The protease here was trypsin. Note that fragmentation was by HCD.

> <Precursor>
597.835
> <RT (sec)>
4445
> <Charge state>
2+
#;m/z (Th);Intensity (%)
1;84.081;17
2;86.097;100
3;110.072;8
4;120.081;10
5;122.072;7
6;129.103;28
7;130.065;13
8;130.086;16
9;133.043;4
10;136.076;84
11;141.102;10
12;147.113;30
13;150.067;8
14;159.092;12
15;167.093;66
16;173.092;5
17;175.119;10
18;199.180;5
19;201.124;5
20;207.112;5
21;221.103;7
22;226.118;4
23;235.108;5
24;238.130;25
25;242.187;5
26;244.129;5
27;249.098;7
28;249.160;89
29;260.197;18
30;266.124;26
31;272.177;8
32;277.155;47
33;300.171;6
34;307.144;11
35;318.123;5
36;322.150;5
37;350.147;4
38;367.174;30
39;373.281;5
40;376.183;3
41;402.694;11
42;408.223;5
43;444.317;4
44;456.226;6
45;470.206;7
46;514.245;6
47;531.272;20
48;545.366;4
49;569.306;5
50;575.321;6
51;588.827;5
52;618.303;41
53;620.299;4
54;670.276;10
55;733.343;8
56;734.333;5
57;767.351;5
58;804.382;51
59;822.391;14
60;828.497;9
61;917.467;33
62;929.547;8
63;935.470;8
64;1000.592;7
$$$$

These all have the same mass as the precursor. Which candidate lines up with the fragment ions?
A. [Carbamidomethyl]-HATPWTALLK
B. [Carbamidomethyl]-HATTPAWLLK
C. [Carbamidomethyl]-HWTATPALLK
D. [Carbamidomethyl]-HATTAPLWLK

[Carbamidomethyl]-HATPWTALLK, candidate A. Ion matches (b and y): 13 for A, 10 for B, 8 for C and 8 for D.

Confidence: 85%
Peak labels:
ion	m/z
y1	147.113
y2	260.197
y3	373.281
y4	444.317
y5	545.366
y7	828.497
y8	929.547
y9	1000.592
b2	266.124
b3	367.174
b6^2+	376.183
b7	822.391
b8	935.470
y1-H2O	129.103
y1-NH3	130.086
y2-H2O	242.187
b6-H2O	733.343
b7-H2O	804.382
b7-H2O^2+	402.694
b8-H2O	917.467
a1	167.093
a2	238.130
parent-H2O^2+	588.827
internal AT	173.092
internal ATPW	456.226
internal PWTAL	569.306
imm(K-NH3)	84.081
imm(L/I)	86.097
imm(H)	110.072
imm(W)	159.092